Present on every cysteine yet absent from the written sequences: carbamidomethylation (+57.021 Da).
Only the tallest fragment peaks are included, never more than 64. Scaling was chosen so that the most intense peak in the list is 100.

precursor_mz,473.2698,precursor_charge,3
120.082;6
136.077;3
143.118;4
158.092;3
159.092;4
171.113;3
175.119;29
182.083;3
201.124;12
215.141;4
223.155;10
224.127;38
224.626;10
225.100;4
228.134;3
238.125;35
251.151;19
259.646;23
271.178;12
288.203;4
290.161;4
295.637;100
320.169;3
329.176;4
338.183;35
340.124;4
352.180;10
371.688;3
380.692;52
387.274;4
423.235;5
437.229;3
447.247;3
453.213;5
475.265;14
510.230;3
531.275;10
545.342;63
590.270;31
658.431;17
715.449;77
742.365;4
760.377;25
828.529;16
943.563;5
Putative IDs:
1. HLSHDLGLASVLR, firm
Monoisotopic mass: 1416.7837 Da
Error: +2.7 ppm
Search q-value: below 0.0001
Protein match: Glutamate dehydrogenase (BruAb1_0222, Q57FF3)
Residues: 199-211
Species: Brucella abortus
Observed mass: 1416.788 Da
Order not shown by the fragments: H1-L2, A9-S10
Fragment ions: internal LG-CO (143.12), y1-NH3 (158.09), internal LG (171.11), y1 (175.12), internal LS (201.12), a2 (223.16), internal SH (225.10), b4^2 (238.13), b2 (251.15), y2-NH3 (271.18), y2 (288.20), b5^2 (295.64), b3-H2O (320.17), b3 (338.18), internal SHD (340.12), b6^2 (352.18), b7-H2O^2 (371.69), b7^2 (380.69), y3 (387.27), b8^2 (437.23), internal LSHD (453.21), y5 (545.34), b5 (590.27), y6 (658.43), y7 (715.45), b7-H2O (742.37), b7 (760.38), y8 (828.53), y9 (943.56)

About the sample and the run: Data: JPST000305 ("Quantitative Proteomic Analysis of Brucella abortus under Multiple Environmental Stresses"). The sample was taken from Brucella abortus. Recorded for this sample: strain: 104-M; material: cells. Peptides were generated by digestion with trypsin. Spectra were acquired on Q Exactive.